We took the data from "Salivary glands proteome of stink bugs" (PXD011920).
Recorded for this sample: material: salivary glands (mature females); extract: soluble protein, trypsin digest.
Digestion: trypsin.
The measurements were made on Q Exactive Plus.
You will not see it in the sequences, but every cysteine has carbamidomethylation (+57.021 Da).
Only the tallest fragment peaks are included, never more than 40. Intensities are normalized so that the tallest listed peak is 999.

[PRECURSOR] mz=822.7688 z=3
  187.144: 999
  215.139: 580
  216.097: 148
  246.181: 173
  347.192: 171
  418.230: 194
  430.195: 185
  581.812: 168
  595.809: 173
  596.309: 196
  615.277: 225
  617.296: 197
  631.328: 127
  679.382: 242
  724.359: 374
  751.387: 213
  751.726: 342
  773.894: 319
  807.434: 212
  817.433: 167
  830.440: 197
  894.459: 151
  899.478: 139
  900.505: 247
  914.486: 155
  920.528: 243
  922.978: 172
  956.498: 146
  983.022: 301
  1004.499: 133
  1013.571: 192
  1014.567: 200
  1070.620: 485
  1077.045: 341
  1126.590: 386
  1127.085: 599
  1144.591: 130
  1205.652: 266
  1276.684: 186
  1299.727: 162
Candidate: TIVGMHFIGPHAGEVIQGYAAAVK
Probability correct: 99%
Mods: none; Intensity explained: 72%; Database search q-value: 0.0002
Matched peaks:
a2	187.144
b2	215.139
y2	246.181
b11^2	595.809
b11^2 iso1	596.309
b12^2	631.328
y7	679.382
b14^2	724.359
y22^3	751.387
y22^3 iso1	751.726
b15^2	773.894
y8	807.434
b16^2	830.440
b17^2	894.459
b8	899.478
y18^2	914.486
y9	920.528
b18^2	922.978
b9	956.498
y19^2	983.022
b19^2	1004.499
y21^2	1077.045
y22^2	1126.590
y22^2 iso1	1127.085
y12	1205.652
y13	1276.684